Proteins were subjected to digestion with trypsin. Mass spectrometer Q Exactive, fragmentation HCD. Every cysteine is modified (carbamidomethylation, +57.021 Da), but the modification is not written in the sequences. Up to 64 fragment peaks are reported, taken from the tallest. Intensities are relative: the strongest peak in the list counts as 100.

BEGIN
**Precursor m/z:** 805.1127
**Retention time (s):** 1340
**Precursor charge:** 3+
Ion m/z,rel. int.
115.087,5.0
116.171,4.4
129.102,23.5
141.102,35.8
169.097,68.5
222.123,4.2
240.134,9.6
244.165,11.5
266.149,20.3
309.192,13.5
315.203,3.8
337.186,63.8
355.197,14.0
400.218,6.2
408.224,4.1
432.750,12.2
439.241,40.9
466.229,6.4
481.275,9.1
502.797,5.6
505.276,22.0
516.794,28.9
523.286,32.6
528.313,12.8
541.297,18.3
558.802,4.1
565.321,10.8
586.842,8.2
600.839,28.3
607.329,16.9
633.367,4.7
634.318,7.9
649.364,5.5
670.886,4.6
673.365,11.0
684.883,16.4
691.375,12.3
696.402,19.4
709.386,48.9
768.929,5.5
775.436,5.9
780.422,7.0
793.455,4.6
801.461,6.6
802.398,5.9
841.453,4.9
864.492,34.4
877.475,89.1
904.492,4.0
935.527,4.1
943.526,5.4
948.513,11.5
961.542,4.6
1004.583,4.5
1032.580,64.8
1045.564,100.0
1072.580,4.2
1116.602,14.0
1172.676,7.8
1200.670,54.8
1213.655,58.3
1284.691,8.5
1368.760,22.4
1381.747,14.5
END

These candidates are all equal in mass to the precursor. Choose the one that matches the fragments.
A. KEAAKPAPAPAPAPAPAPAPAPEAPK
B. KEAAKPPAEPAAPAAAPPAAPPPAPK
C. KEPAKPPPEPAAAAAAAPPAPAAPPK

KEAAKPAPAPAPAPAPAPAPAPEAPK, option A.

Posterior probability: 99%
Interpreted peaks:
129.102,y1-H2O
141.102,PA-CO internal
169.097,PA internal
240.134,b2-H2O
244.165,y2
266.149,PAP internal
315.203,y3
337.186,PAPA internal
355.197,y7++
400.218,b4
432.750,b9++
439.241,y9++
466.229,PAPEA internal
481.275,b10++
505.276,PAPAPA internal
516.794,b11++
523.286,y11++
528.313,b5
541.297,y5
558.802,y12++
565.321,b12++
600.839,b13++
607.329,y13++
649.364,b14++
684.883,b15++
691.375,y15++
696.402,b7
709.386,y7
768.929,b17++
780.422,y8
793.455,b8
864.492,b9
877.475,y9
948.513,y10
961.542,b10
1004.583,a11
1032.580,b11
1045.564,y11
1116.602,y12
1172.676,a13
1200.670,b13
1213.655,y13
1284.691,y14
1368.760,b15
1381.747,y15